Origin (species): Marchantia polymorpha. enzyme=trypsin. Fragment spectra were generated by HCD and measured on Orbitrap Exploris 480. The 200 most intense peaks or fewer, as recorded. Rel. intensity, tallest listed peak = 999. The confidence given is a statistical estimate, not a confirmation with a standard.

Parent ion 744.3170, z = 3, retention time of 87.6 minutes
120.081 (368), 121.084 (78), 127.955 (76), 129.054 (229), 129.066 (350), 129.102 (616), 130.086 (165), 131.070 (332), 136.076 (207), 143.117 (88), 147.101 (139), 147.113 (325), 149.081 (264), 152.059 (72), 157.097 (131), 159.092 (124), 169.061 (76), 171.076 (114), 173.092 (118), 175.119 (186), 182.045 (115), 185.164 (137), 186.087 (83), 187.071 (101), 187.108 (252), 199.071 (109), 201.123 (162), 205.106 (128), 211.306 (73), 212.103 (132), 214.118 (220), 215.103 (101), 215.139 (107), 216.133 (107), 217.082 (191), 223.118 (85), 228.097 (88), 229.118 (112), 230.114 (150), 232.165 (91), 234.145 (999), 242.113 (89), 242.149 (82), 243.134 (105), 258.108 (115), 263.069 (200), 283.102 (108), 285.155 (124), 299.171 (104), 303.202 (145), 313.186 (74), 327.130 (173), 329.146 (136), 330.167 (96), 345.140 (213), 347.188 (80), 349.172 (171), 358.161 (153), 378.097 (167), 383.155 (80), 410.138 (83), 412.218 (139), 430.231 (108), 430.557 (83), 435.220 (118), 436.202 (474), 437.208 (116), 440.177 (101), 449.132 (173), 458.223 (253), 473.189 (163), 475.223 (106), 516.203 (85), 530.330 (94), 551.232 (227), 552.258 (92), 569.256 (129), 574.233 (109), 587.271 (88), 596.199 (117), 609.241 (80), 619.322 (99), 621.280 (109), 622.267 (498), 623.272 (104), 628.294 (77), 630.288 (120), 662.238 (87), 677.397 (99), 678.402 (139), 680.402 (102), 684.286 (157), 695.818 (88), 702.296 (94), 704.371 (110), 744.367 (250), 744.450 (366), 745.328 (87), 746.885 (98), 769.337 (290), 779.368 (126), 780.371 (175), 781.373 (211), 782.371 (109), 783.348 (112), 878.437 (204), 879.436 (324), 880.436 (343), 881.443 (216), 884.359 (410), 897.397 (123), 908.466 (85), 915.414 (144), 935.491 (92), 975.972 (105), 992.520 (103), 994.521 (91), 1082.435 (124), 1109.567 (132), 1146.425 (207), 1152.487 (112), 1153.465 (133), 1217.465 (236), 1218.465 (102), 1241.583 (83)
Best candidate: GATDLEDVGGVADM[Oxidation]DFADSN[Deamidated]SK
Assignment confidence: 0.90
Molecular formula: C90H139N23O41S
Precursor error: +3.2 ppm
Backbone bonds with an ion: 18 of 21
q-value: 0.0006
Neutral mass: 2229.929 Da
Stretches of unproven order: G1-A2, V8-G10
Fragment annotation: 234.145 y2, 129.102 y1-H2O, 622.267 y6, 436.202 y4, 884.359 y8, 120.081 F immonium, 129.066 b2, 147.113 y1, 769.337 y7, 458.223 b5, 1217.465 y11, 551.232 y5, 214.118 VGG internal, 345.140 b4, 1146.425 y10, 449.132 ADM[Oxidation]D internal, 327.130 b4-H2O, 349.172 y3, 378.097 DM[Oxidation]D internal, 130.086 y1-NH3, 473.189 DLED internal, 684.286 b7-H2O, 358.161 DLE internal, 230.114 b3, 915.414 b10, 329.146 DVGG internal, 1153.465 y11-CH4SO, 212.103 b3-H2O, 569.256 b6-H2O, 285.155 GGVA internal, 897.397 b10-H2O, 437.208 y4 isotope, 783.348 b8-H2O, 430.231 a5, 216.133 y2-H2O, 623.272 y6 isotope, 1218.465 y11 isotope, 330.167 TDL internal, 702.296 b7, 587.271 b6, 516.203 y9++, 410.138 M[Oxidation]DF internal, 609.241 y11++, 121.084 F immonium isotope, 313.186 VGGV internal